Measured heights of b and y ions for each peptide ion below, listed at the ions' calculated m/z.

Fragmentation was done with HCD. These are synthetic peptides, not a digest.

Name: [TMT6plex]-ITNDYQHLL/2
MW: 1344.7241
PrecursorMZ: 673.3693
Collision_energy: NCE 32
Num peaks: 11
245.186 4 y(2)
343.254 8 b(1)
382.245 21 y(3)
444.302 2 b(2)
510.303 1 y(4)
551.280 97 b(7)(2+)
558.345 3 b(3)
607.822 26 b(8)(2+)
836.435 24 b(5)
964.494 100 b(6)
1101.553 3 b(7)

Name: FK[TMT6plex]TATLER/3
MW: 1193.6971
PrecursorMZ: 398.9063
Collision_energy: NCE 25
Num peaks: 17
175.119 15 y(1)
209.126 1 y(3)(2+)
253.170 6 b(2)(2+)
259.650 3 y(4)(2+)
303.694 12 b(3)(2+)
304.162 9 y(2)
339.213 1 b(4)(2+)
345.693 2 y(6)(2+)
389.737 2 b(5)(2+)
417.246 23 y(3)
505.334 81 b(2)
518.293 100 y(4)
524.322 22 y(7)(2+)
589.330 30 y(5)
606.381 15 b(3)
677.418 2 b(4)
690.378 28 y(6)

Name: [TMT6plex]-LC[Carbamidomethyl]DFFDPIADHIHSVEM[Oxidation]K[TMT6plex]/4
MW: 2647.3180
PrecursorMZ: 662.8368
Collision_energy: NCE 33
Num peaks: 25
326.681 5 y(3)(2+)
343.254 8 b(1)
376.276 15 y(1)
409.224 3 y(8)(3+)
488.260 10 y(6)(2+)
503.285 12 b(2)
523.311 12 y(2)
541.291 63 y(12)(3+)
579.633 9 y(13)(3+)
613.332 20 y(8)(2+)
618.312 93 b(3)
652.354 21 y(3)
670.845 16 y(9)(2+)
706.364 67 y(10)(2+)
751.422 9 y(4)
762.906 25 y(11)(2+)
765.380 100 b(4)
780.871 5 b(11)(2+)
811.432 85 y(12)(2+)
838.454 15 y(5)
868.946 26 y(13)(2+)
912.449 21 b(5)
942.480 4 y(14)(2+)
975.513 18 y(6)
1027.476 81 b(6)

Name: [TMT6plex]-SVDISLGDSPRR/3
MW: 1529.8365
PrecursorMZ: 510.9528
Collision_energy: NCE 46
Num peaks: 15
175.119 34 y(1)
214.640 4 y(3)(2+)
258.156 23 y(4)(2+)
317.202 16 b(1)
400.722 1 y(7)(2+)
416.271 15 b(2)
428.273 2 y(3)
444.238 2 y(8)(2+)
500.780 2 y(9)(2+)
515.305 7 y(4)
531.298 100 b(3)
644.382 14 b(4)
731.414 10 b(5)
800.437 1 y(7)
887.469 2 y(8)

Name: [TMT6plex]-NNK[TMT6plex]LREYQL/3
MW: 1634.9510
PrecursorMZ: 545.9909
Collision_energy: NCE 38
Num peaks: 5
132.102 50 y(1)
344.213 25 b(1)
408.261 100 b(3)(2+)
464.803 75 b(4)(2+)
688.906 50 b(7)(2+)

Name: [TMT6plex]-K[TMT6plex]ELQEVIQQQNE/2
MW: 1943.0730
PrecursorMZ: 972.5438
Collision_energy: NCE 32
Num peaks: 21
148.060 4 y(1)
262.103 11 y(2)
390.162 10 y(3)
518.221 6 y(4)
587.428 12 b(1)
593.366 100 b(6)(2+)
646.279 4 y(5)
649.908 71 b(7)(2+)
713.937 65 b(8)(2+)
716.471 13 b(2)
759.363 1 y(6)
777.966 35 b(9)(2+)
829.555 9 b(3)
841.996 18 b(10)(2+)
899.017 7 b(11)(2+)
957.613 14 b(4)
1086.656 35 b(5)
1185.724 40 b(6)
1298.808 28 b(7)
1426.867 13 b(8)
1554.926 3 b(9)

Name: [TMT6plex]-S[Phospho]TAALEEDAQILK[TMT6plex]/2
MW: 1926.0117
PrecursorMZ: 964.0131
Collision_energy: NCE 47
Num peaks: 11
376.276 100 y(1)
397.169 19 b(1)
489.360 53 y(2)
569.253 13 b(3)
602.444 19 y(3)
640.290 20 b(4)
730.502 5 y(4)
753.375 4 b(5)
801.540 10 y(5)
882.417 2 b(6)
916.567 3 y(6)

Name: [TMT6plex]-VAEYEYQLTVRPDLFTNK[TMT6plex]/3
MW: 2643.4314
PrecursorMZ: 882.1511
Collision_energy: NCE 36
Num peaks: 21
329.239 64 b(1)
376.276 36 y(1)
400.276 27 b(2)
490.319 18 y(2)
529.318 45 b(3)
591.366 27 y(3)
692.382 18 b(4)
738.435 18 y(4)
791.427 27 b(11)(2+)
821.424 73 b(5)
851.519 73 y(5)
897.467 100 b(13)(2+)
912.514 36 y(13)(2+)
977.036 9 y(14)(2+)
984.488 27 b(6)
1058.568 27 y(15)(2+)
1063.599 64 y(7)
1112.546 36 b(7)
1123.089 18 y(16)(2+)
1158.607 73 y(17)(2+)
1225.630 18 b(8)